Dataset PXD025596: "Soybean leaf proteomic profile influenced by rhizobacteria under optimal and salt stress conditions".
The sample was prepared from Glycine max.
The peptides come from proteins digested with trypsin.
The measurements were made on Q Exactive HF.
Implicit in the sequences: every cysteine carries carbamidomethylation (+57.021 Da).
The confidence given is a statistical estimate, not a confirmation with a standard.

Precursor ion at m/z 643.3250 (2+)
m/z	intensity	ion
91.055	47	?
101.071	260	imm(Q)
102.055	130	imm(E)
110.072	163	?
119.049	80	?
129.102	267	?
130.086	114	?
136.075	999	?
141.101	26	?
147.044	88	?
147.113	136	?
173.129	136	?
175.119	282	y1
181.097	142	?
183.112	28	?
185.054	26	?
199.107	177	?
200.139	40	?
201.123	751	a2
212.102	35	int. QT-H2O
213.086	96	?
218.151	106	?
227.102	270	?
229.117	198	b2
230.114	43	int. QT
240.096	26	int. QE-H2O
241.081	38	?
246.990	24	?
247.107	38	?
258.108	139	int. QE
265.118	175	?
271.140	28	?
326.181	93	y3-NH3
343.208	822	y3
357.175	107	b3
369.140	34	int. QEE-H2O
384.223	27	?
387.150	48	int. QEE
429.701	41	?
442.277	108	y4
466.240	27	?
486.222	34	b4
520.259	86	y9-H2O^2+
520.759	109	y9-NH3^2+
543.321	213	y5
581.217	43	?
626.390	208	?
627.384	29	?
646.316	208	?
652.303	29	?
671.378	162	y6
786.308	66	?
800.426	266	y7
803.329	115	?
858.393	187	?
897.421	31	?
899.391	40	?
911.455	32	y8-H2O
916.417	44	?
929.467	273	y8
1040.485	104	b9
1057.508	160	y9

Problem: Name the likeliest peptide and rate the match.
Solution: DIQEEQTVPAR (confident)

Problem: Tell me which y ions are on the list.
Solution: y1, y3, y4, y5, y6, y7, y8 and y9.